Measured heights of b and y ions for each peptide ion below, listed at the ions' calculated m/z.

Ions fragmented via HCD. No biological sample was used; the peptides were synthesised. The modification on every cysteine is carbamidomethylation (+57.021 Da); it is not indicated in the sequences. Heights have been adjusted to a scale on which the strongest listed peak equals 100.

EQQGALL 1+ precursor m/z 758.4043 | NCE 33
245.19	19	y2
258.11	100	b2
386.17	48	b3
443.19	19	b4
501.30	22	y5
514.23	48	b5
627.31	15	b6

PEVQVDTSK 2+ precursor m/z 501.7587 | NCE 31
147.11	15	y1
227.10	95	b2
234.14	12	y2
326.17	19	b3
335.19	27	y3
450.22	14	y4
454.23	11	b4
549.29	27	y5
553.30	4	b5
668.33	13	b6
677.35	31	y6
776.41	100	y7
905.46	50	y8

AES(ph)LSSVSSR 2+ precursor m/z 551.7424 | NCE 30
175.12	7	y1
201.09	21	b2
262.15	4	y2
349.18	26	y3
368.09	9	b3
448.25	13	y4
535.28	39	y5
568.20	2	b5
622.32	100	y6
735.40	17	y7
902.40	18	y8

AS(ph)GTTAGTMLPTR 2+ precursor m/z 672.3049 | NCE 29
175.12	7	y1
239.04	2	b2
373.22	49	y3
486.30	15	y4
617.34	21	y5
718.39	20	y6
775.41	100	y7
846.45	53	y8
947.50	36	y9
1048.55	4	y10
1105.57	4	y11

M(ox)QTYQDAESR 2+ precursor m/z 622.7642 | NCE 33
175.12	6	y1
262.15	35	y2
276.10	61	b2
353.16	1	y6 2+
377.15	25	b3
391.19	14	y3
434.69	2	y7 2+
462.23	36	y4
577.26	47	y5
668.27	1	b5
705.32	52	y6
783.30	2	b6
868.38	73	y7
969.43	100	y8
1097.49	8	y9

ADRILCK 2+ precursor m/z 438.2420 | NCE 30
147.11	85	y1
187.07	5	b2
307.14	50	y2
343.17	25	b3
345.21	40	y5 2+
420.23	10	y3
456.26	25	b4
569.34	100	b5
729.37	65	b6

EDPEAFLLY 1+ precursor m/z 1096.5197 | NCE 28
245.08	2	b2
295.17	6	y2
342.13	5	b3
471.17	5	b4
542.21	29	b5
555.32	4	y4
689.28	82	b6
802.36	100	b7
852.45	8	y7
915.45	47	b8

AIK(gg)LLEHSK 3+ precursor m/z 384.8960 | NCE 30
147.11	18	y1
185.13	30	b2
186.11	8	y3 2+
214.14	4	b3 2+
234.14	44	y2
307.17	3	y5 2+
363.71	9	y6 2+
371.20	53	y3
427.27	22	b3
484.78	48	y7 2+
500.25	69	y4
540.35	8	b4
541.32	13	y8 2+
613.33	100	y5
726.41	78	y6
968.55	4	y7

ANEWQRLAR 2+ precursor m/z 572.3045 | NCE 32
175.12	100	y1
186.09	37	b2
246.16	16	y2
315.13	34	b3
359.24	18	y3
415.24	72	y6 2+
479.76	13	y7 2+
501.21	5	b4
536.79	10	y8 2+
785.37	12	b6
898.45	13	b7
969.49	50	b8

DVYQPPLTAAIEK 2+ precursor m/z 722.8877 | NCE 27
215.10	11	b2
378.17	10	b3
421.75	4	y8 2+
470.28	22	y9 2+
506.22	4	b4
531.31	2	y5
632.36	2	y6
842.50	8	y8
939.55	100	y9
1067.61	4	y10
1230.67	3	y11